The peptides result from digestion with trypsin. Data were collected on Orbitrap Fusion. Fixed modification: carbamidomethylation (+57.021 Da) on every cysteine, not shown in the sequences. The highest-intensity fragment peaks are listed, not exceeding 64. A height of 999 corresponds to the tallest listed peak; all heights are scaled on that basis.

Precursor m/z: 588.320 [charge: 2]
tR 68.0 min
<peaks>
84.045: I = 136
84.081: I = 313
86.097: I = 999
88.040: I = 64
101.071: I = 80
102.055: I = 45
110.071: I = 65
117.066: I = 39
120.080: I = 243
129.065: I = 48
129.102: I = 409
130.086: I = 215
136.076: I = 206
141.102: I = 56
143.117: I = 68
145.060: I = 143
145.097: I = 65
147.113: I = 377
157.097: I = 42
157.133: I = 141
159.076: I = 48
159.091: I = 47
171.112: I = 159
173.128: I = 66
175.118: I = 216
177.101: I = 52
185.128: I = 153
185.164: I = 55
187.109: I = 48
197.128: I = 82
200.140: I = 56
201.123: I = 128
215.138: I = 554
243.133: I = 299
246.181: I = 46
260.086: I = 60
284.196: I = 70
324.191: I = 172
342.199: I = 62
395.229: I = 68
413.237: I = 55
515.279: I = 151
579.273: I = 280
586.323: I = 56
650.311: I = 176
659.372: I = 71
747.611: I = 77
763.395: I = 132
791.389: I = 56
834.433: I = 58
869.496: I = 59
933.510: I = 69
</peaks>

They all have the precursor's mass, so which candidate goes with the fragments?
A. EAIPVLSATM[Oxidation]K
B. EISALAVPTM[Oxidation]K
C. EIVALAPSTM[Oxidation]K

Answer: C
b and y ions that find a matching peak: 1 for A, 3 for B and 9 for C.

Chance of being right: 0.99
Labelled peaks: {"y1+": 147.113, "y5+": 579.273, "y6+": 650.311, "y7+": 763.395, "y8+": 834.433, "y9+": 933.510, "b2+": 243.133, "b3+": 342.199, "b4+": 413.237, "y1-H2O+": 129.102, "y1-NH3+": 130.086, "y10-NH3++": 515.279, "b3-H2O+": 324.191, "b4-H2O+": 395.229, "a1+": 102.055, "a2+": 215.138, "internal VA-CO": 143.117, "internal AL-CO": 157.133, "internal VA": 171.112, "internal AL": 185.128, "internal IVA": 284.196, "imm. E-H2O": 84.045, "imm. K-NH3": 84.081, "imm. L/I": 86.097}